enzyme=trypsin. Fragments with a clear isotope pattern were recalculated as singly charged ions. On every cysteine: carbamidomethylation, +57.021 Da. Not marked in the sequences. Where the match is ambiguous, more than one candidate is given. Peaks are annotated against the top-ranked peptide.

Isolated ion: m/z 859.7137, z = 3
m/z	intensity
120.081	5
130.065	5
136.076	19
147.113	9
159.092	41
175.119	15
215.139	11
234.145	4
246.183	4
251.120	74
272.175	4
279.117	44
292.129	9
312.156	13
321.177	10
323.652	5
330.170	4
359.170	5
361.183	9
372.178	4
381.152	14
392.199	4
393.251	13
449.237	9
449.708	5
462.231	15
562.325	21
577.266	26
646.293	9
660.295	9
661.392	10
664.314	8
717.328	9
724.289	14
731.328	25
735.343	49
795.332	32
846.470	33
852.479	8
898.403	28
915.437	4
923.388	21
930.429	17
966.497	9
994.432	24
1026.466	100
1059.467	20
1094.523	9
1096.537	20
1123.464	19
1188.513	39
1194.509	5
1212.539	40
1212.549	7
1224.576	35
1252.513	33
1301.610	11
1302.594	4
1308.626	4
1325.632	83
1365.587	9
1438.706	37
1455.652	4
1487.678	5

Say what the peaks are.
1026.466 b10, 1325.632 b12, 735.343 b8, 159.092 W immonium, 1212.539 b11, 1188.513 y11-CH4SO, 1252.513 y11, 795.332 y7, 898.403 b9, 577.266 b6, 731.328 y7-CH4SO, 994.432 y9, 923.388 y8, 1059.467 y10-CH4SO, 136.076 Y immonium, 1123.464 y10, 930.429 y9-CH4SO, 462.231 y4, 175.119 y1, 724.289 y6, 381.152 b4, 312.156 internal DPV, 660.295 y6-CH4SO, 1365.587 y12, 717.328 b8-H2O, 292.129 internal YQ, 361.183 y3, 646.293 b7-H2O, 664.314 b7, 449.708 b9 2+, 1487.678 y13-CH4SO, 359.170 b8-H2O 2+, 323.652 b7-H2O 2+, 372.178 internal LEE

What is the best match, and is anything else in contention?
HAGDPVSAYQWLEEAQAM[Oxidation]DTADR
Posterior probability: 0.99
Alternative assignments: n/a

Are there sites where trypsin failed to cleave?
None present.

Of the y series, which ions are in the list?
y1, y3, y4, y6, y7, y8, y9, y10, y11 and y12.

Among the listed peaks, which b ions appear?
b4, b6, b7, b8, b9, b10, b11 and b12.

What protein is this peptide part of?
N-alpha-acetyltransferase 15, NatA auxiliary subunit (LOC118271157, A0A9R0DSH6, Spodoptera frugiperda), residues 420 to 442; it is shared, with other genes numbering 3.